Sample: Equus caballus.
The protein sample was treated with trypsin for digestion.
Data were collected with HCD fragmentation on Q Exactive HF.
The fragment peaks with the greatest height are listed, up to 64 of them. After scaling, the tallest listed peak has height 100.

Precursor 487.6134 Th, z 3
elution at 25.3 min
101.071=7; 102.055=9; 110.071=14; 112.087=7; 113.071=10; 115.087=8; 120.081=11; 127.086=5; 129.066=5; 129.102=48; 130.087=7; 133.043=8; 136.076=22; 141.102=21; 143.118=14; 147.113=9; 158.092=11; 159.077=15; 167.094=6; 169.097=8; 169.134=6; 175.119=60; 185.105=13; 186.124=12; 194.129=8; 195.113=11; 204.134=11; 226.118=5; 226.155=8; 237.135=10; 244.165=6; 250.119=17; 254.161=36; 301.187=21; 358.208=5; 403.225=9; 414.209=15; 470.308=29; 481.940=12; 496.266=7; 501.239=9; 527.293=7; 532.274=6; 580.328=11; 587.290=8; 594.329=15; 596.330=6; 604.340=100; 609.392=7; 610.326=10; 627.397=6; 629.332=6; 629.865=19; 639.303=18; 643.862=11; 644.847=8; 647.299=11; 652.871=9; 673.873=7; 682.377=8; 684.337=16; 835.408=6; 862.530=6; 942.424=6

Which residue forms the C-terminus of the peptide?
Arginine, i.e. R.

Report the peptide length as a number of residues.
Residues: 13.

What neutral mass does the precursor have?
The value is 1459.818 Da, the product of (m/z − 1.00728) and 3.

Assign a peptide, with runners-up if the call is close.
PRPAC(+57.02)GPVRPVVR
Reliability: 99%

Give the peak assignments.
Imm-R-NH3 at 112.087, Imm-C(cam) at 133.043, y1-NH3 at 158.092, y1 at 175.119, b2-NH3 at 237.135, b2 at 254.161, y4 at 470.308, p-NH3+++ at 481.940, b9++ at 496.266, b11++ at 594.329, y11++ at 604.340, b6 at 639.303, b12++ at 643.862, y12-NH3++ at 673.873, y8-NH3 at 862.530

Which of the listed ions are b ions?
b2, b6, b9, b11 and b12.

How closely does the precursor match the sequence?
Expected m/z 487.6138; deviation -0.7 ppm.

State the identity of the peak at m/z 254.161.
It is b2 at m/z 254.161: the first 2 residues (PR), charge 1+.